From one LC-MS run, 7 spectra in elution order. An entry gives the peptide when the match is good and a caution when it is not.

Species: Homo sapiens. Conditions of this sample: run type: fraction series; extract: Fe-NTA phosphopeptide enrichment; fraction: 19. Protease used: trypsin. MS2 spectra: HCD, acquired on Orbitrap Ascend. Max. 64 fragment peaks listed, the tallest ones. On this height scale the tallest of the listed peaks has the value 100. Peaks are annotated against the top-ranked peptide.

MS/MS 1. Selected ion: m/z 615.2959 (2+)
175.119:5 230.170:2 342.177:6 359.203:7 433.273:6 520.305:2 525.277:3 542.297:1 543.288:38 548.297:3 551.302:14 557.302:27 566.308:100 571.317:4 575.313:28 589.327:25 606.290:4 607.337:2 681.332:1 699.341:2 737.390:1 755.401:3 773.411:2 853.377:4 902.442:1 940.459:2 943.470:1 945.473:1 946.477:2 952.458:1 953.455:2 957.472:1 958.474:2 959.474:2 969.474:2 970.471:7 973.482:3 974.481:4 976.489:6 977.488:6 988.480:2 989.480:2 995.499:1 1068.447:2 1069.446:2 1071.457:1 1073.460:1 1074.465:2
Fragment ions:
175.119,y1
342.177,y3-NH3
359.203,y3
433.273,b1
520.305,b2
525.277,y5-H2O
543.288,y5
566.308,precursor-H3PO4++
589.327,b3-H3PO4
606.290,precursor-H2O++
699.341,y7-H3PO4
773.411,b5-H3PO4
853.377,b5-H2O
Assignment: [TMTpro]-QSS[Phospho]PSPSR
Probability: 95%
Precursor mass error: -0.1 ppm
Bond coverage: 5 of 7
Source protein: SH2 domain-containing adapter protein B (SHB, Q15464)
Protein positions: 361-368
Protein's organism: Homo sapiens
Observed mass: 1228.577 Da
Order taken from the database: P4-S5, P6-S7

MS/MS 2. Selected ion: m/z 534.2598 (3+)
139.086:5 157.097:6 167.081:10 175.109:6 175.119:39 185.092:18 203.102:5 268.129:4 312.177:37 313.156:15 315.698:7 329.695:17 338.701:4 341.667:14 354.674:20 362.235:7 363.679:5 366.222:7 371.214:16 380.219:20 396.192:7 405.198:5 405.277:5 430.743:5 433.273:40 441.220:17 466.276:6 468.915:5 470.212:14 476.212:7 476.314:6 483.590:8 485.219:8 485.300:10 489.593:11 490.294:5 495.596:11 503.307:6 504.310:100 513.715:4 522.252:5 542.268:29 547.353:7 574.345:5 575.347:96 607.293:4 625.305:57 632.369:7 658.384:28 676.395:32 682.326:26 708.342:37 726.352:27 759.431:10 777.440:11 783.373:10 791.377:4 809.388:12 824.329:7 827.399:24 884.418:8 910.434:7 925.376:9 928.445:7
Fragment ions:
175.109,TT-CO internal
175.119,y1
185.092,TT-H2O internal
203.102,TT internal
312.177,y2
313.156,y5-H3PO4++
362.235,b1
363.679,y6-H3PO4++
405.277,a2
433.273,b2
441.220,y3
476.314,a3
504.310,b3
513.715,y8++
542.268,y4
547.353,a4
575.347,b4
625.305,y5-H3PO4
658.384,b5-H2O
676.395,b5
726.352,y6-H3PO4
759.431,b6-H2O
777.440,b6
824.329,y6
827.399,y7-H3PO4
925.376,y7
928.445,y8-H3PO4
Assignment: [TMTpro]-GAAATTTT[Phospho]TEHR
Probability: 90%
Other possibilities: [TMTpro]-GAAATTTTT[Phospho]EHR 5%
The fragments leave the site open.
Precursor mass error: -0.2 ppm
Bond coverage: 10 of 11
Source protein: Serine/threonine-protein kinase WNK1 (WNK1, Q9H4A3)
Protein positions: 67-78
Protein's organism: Homo sapiens
Observed mass: 1599.758 Da
Order taken from the database: T7-T8

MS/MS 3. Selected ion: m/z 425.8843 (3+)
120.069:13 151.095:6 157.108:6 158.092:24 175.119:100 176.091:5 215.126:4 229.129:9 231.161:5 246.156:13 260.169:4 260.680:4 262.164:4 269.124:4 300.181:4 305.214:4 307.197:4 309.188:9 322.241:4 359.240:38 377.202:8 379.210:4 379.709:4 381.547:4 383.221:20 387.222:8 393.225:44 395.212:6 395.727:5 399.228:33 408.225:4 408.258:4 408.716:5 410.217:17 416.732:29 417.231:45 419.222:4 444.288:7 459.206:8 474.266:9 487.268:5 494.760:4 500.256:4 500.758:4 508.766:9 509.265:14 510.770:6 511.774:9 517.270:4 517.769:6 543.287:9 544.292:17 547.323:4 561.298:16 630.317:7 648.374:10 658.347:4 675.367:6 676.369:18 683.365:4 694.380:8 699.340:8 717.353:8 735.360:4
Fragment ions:
157.108,y1-H2O
158.092,y1-NH3
175.119,y1
229.129,y2-NH3
231.161,b1++
246.156,y2
305.214,tag ion
309.188,b3-H3PO4++
359.240,y3
393.225,precursor-H3PO4+++
410.217,b5-H3PO4++
459.206,b5++
474.266,y4
543.287,y5-H2O
561.298,y5
630.317,y6-H3PO4
717.353,y7-H3PO4
Assignment: [TMTpro]-RSS[Phospho]SDIAR
Probability: 80%
Other possibilities: [TMTpro]-RS[Phospho]SSDIAR 15%
The fragments leave the site open.
Source protein: Polyhomeotic-like protein 1 (PHC1, P78364)
Protein positions: 860-867
Protein's organism: Homo sapiens
Observed mass: 1274.631 Da

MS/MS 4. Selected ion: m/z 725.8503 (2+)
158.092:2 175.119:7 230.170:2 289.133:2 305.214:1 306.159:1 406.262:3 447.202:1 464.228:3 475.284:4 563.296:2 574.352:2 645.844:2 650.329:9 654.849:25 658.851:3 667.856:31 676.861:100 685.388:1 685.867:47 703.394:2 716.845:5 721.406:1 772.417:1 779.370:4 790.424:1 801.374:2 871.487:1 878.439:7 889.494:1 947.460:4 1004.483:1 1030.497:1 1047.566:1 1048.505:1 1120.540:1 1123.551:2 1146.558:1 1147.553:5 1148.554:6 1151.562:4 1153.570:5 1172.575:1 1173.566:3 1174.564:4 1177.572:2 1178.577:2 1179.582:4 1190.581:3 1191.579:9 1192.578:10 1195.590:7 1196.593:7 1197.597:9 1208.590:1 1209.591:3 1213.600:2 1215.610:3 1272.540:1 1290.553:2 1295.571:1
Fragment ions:
158.092,y1-NH3
175.119,y1
289.133,y2-NH3
305.214,tag ion
306.159,y2
406.262,b1
447.202,y4-NH3
464.228,y4
475.284,b2-H3PO4
563.296,y5
574.352,b3-H3PO4
650.329,y6
676.861,precursor-H3PO4++
703.394,b4-H3PO4
716.845,precursor-H2O++
779.370,y7
790.424,b5-H3PO4
801.374,b4
878.439,y8
889.494,b6-H3PO4
947.460,y9-H3PO4
1047.566,b8-H3PO4
Assignment: [TMTpro]-TS[Phospho]VESVGTMR
Probability: 99%
Precursor mass error: +0.1 ppm
Bond coverage: 8 of 9
Source protein: Serine/threonine-protein kinase 3 (STK3, Q13188)
Protein positions: 329-338
Protein's organism: Homo sapiens
Observed mass: 1449.686 Da
Order taken from the database: G7-T8

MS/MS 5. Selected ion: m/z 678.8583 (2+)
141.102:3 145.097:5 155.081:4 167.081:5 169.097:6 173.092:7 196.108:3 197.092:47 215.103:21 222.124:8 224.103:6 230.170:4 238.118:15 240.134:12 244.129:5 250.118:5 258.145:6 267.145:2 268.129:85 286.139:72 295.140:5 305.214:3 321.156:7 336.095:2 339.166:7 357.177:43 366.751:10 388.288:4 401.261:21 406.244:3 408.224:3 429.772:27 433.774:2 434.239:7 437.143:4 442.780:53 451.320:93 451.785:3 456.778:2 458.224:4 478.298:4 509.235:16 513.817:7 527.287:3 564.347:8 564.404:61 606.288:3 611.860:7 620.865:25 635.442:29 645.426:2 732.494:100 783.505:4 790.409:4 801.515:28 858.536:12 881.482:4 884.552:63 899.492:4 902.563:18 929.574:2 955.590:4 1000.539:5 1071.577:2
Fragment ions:
141.102,PA-CO internal
145.097,TA-CO internal
155.081,TA-H2O internal
169.097,PA internal
173.092,TA internal
197.092,b2-H2O
215.103,b2
244.129,TAA internal
258.145,a3
268.129,b3-H2O
286.139,b3
305.214,tag ion
336.095,S[Phospho]PA internal
339.166,b4-H2O
357.177,b4
401.261,y5-H3PO4++
437.143,ATS[Phospho]P internal
451.320,y1
451.785,y6-H3PO4++
458.224,b5
527.287,y7-H2O++
564.404,y2
635.442,y3
732.494,y4
801.515,y5-H3PO4
881.482,y5-H2O
899.492,y5
902.563,y6-H3PO4
1000.539,y6
1071.577,y7
Assignment: [Acetyl]-ATAATS[Phospho]PALK[TMTpro]
Probability: 99%
Precursor mass error: -0.1 ppm
Bond coverage: 8 of 9
Source protein: Conserved oligomeric Golgi complex subunit 1 (COG1, Q8WTW3)
Protein positions: 2-11
Protein's organism: Homo sapiens
Observed mass: 1355.702 Da
Order taken from the database: A1-T2

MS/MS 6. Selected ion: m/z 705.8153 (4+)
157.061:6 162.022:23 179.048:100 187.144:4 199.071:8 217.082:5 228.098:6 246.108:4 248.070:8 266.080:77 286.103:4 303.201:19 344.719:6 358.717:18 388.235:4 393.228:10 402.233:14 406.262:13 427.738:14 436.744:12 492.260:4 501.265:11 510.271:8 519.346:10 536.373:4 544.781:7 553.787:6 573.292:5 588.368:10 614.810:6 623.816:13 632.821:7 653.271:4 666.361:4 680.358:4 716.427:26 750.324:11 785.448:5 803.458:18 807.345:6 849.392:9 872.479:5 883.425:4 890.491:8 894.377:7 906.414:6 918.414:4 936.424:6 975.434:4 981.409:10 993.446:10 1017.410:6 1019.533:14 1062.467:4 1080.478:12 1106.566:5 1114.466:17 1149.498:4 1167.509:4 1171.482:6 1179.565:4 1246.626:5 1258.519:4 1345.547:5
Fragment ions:
179.048,y1
199.071,SE-H2O internal
217.082,SE internal
228.098,SGT-H2O internal
246.108,SGT internal
248.070,y2-H2O
266.080,y2
406.262,b1
519.346,b2
588.368,b3-H3PO4
653.271,PGHTME internal
716.427,b4-H3PO4
803.458,b5-H3PO4
883.425,b5-H2O
890.491,b6-H3PO4
1017.410,y9
1019.533,b7-H3PO4
1106.566,b8-H3PO4
1114.466,y10
1171.482,y11
1179.565,b21-H3PO4++
1258.519,y12
1345.547,y13
Assignment: [TMTpro]-TLS[Phospho]QSSESGTLSSGPPGHTMEVSC[Carbamidomethyl]
Probability: 98%
Precursor mass error: +0.2 ppm
Bond coverage: 9 of 23
Source protein: Protein NDRG2 (NDRG2, Q9UN36)
Protein positions: 348-371
Protein's organism: Homo sapiens
Observed mass: 2819.232 Da
Order taken from the database: S3-L11, P16-V22

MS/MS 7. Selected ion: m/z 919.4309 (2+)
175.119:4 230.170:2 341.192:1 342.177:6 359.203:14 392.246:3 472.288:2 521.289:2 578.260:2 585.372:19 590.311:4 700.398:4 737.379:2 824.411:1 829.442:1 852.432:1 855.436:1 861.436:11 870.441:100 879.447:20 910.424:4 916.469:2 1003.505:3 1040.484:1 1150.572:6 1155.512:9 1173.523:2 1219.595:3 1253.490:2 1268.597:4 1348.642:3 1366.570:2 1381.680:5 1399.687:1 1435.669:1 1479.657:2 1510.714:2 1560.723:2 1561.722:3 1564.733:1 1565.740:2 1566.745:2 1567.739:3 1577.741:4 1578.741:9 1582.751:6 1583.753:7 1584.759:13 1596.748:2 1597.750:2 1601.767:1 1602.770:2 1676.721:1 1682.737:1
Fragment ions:
175.119,y1
341.192,y3-H2O
342.177,y3-NH3
359.203,y3
392.246,b1
472.288,y4
521.289,b2
585.372,y5
590.311,b3-H3PO4
700.398,y6
737.379,b4-H3PO4
824.411,b5-H3PO4
829.442,y7
870.441,precursor-H3PO4++
910.424,precursor-H2O++
916.469,y8
1003.505,y9
1040.484,b7-H3PO4
1150.572,y10
1155.512,b8-H3PO4
1219.595,y11-H3PO4
1253.490,b8
1268.597,b9-H3PO4
1348.642,y12-H3PO4
1366.570,b9
1381.680,b10-H3PO4
1479.657,b10
Assignment: [TMTpro]-SES[Phospho]FSSEDLIPSR
Probability: 99%
Precursor mass error: +0.3 ppm
Bond coverage: 11 of 12
Source protein: Protein Daple (CCDC88C, Q9P219)
Protein positions: 1599-1611
Protein's organism: Homo sapiens
Observed mass: 1836.847 Da
Order taken from the database: P11-S12